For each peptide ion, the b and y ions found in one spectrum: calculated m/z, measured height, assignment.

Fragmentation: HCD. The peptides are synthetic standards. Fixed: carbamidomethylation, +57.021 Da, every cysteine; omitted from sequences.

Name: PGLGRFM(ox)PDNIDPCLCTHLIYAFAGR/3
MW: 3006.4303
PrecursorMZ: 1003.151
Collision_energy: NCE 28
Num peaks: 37
175.12 57 y1
232.14 26 y2
303.18 41 y3
450.25 46 y4
481.29 22 b5
494.24 27 b9++
521.28 95 y5
524.29 52 y9++
551.26 62 b10++
574.81 45 y10++
607.80 27 b11++
654.83 46 y11++
665.32 121 b12++
684.35 270 y6
711.37 69 y12++
775.39 62 b7
791.39 60 y13++
797.43 294 y7
839.91 999 y14++
850.40 34 b15++
897.43 76 y15++
910.51 171 y8
980.94 39 b17++
987.47 64 b9
1010.99 33 y17++
1047.57 162 y9
1049.47 57 b18++
1106.01 71 b19++
1117.03 32 y19++
1148.62 117 y10
1162.55 46 b20++
1214.60 49 b11
1279.60 27 b22++
1308.65 141 y11
1329.63 372 b12
1421.74 56 y12
1678.82 72 y14

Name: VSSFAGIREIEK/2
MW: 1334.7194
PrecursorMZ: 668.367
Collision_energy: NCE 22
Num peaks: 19
147.11 719 y1
187.11 155 b2
276.16 406 y2
389.24 270 y3
474.25 162 b9++
492.25 189 b5
531.80 280 y9++
575.32 980 y10++
595.31 159 b11++
618.83 999 y11++
662.35 103 b7
674.38 376 y5
844.49 756 y7
915.53 554 y8
947.49 228 b9
1060.58 747 b10
1062.59 189 y9
1149.63 240 y10
1189.62 913 b11

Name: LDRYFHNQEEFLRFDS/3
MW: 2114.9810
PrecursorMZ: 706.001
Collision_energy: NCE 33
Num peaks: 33
106.05 63 y1
221.08 56 y2
229.12 41 b2
368.15 20 y3
385.22 178 b3
392.70 9 y6++
416.71 808 b6++
473.73 999 b7++
524.25 286 y4
537.76 499 b8++
548.28 121 b4
602.28 325 b9++
637.33 249 y5
666.80 209 b10++
695.35 549 b5
711.33 69 y11++
740.34 77 b11++
784.40 420 y6
784.86 15 y12++
796.88 17 b12++
832.41 484 b6
866.39 44 y13++
874.93 17 b13++
913.44 501 y7
944.44 21 y14++
946.45 131 b7
1001.96 29 y15++
1005.98 20 b15++
1042.48 439 y8
1074.51 16 b8
1170.54 188 y9
1203.55 11 b9
1284.59 164 y10

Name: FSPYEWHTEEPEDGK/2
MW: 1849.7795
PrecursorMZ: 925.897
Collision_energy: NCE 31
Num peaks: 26
147.11 168 y1
204.13 561 y2
235.11 99 b2
319.16 353 y3
448.20 46 y4
521.23 52 y9++
545.26 999 y5
614.27 58 y10++
624.27 89 b5
674.30 139 y6
678.79 81 y11++
760.32 66 y12++
803.34 144 y7
808.85 530 y13++
810.35 68 b6
852.36 93 y14++
904.39 391 y8
947.40 120 b7
1041.45 492 y9
1048.45 59 b8
1177.49 46 b9
1227.53 323 y10
1306.54 122 b10
1356.57 157 y11
1519.63 60 y12
1616.69 79 y13

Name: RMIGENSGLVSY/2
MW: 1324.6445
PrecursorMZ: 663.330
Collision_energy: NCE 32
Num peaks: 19
182.08 479 y1
269.11 694 y2
288.15 19 b2
351.17 9 b6++
368.18 31 y3
394.69 26 b7++
401.23 43 b3
423.20 43 b8++
458.25 10 b4
479.74 26 b9++
529.28 6 b10++
572.79 42 b11++
587.30 75 b5
701.34 58 b6
788.37 53 b7
845.39 751 b8
958.48 999 b9
1057.55 456 b10
1144.58 67 b11